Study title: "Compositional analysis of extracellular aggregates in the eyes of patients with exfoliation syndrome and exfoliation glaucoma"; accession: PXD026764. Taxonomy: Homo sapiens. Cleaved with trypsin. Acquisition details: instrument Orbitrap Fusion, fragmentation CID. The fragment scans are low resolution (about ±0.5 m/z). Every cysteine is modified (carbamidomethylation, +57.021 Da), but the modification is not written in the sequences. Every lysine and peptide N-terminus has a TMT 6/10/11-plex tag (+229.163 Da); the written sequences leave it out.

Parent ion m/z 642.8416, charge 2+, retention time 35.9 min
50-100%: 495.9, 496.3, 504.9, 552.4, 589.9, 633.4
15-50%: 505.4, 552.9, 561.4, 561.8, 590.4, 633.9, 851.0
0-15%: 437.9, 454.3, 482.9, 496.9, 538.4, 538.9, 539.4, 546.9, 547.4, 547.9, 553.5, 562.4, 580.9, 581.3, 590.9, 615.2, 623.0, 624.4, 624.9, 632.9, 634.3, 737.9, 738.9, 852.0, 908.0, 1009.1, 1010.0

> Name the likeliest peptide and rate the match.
{"AHGQDLGTLGS": 0.99}

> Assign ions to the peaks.
437.9 b2
454.3 b7^2+
504.9 b8^2+
546.9 y6
561.4 b9^2+
589.9 b10^2+
623.0 b4
633.4 p-18^2+
737.9 b5
738.9 b5 M+1
851.0 b6
852.0 b6 M+1
908.0 b7
1009.1 b8
1010.0 b8 M+1

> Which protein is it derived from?
Collagen alpha-3(IV) chain (COL4A3, Q01955), residues 1482 to 1492.